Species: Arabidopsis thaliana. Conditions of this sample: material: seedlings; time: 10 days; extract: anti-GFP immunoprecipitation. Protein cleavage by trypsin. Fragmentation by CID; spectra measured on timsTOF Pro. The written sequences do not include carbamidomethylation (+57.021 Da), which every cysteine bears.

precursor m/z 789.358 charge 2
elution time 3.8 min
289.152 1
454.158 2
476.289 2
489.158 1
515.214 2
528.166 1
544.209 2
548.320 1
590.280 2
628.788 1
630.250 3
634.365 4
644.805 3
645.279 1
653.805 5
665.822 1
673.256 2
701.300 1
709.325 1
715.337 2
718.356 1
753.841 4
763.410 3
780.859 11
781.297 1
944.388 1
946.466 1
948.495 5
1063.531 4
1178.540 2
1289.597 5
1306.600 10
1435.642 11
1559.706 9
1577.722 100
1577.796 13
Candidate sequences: {"AAEQDDGQESANKSK": "good"}
Modified residues: none; Calculated monoisotopic mass: 1576.6965 Da; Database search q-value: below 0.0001; Observed mass: 1576.701 Da; Stretches of unproven order: G7-Q8, S10-A11, N12-K15
Explained peaks: 476.289: y(4); 634.365: y(6); 763.410: y(7); 948.495: y(9); 1178.540: y(11); 1306.600: y(12); 653.805: y(12)^2; 1435.642: y(13); 753.841: y(14)^2; 515.214: b(5); 630.250: b(6); 644.805: y(12)-H2O^2; 709.325: y(13)-H2O^2; 780.859: p-NH3^2; 1577.722: p